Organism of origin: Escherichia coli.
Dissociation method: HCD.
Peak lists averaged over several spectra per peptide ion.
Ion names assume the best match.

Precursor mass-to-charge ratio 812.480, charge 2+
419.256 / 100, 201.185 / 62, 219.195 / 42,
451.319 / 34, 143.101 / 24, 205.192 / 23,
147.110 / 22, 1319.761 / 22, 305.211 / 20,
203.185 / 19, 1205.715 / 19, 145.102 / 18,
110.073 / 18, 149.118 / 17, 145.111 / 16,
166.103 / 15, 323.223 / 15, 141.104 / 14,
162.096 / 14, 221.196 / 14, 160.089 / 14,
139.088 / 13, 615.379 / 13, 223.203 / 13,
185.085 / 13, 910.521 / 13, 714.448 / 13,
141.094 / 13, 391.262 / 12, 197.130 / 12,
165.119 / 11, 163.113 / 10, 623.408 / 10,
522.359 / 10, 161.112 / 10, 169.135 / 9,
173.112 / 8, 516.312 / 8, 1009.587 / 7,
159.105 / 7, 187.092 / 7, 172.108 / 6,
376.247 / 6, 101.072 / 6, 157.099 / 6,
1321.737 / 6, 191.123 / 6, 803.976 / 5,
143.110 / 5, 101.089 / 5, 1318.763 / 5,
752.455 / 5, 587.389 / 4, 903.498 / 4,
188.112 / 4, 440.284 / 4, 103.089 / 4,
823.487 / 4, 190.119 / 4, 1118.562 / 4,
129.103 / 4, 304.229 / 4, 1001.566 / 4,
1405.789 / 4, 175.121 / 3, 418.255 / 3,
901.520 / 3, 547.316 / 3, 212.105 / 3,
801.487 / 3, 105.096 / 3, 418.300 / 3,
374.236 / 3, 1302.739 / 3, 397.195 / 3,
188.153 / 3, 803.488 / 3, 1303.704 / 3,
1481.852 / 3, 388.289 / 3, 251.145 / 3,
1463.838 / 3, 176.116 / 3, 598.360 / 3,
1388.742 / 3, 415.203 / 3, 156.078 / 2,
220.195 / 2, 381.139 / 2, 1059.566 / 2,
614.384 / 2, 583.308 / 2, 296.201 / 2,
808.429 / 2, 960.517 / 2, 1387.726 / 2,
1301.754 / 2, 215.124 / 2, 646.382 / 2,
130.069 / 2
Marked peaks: 451.319 (y1), 522.359 (y2), 623.408 (y3), 752.455 (y4), 823.487 (y5), 910.521 (y6), 1009.587 (y7), 1205.715 (y9), 419.256 (b1), 516.312 (b2), 615.379 (b3), 714.448 (b4), 801.487 (b5), 1001.566 (b7), 598.360 (b3-NH3), 391.262 (a1), 587.389 (a3), 803.488 (parent-H2O^2+), 803.976 (parent-NH3^2+), 296.201 (PVV internal), 583.308 (PVVSAE internal), 305.211 (whole tag)
Match: [+304.2054]-NPVVSAETAK[+304.2054] [0.99]
Organism: Escherichia coli; Stretches of unproven order: none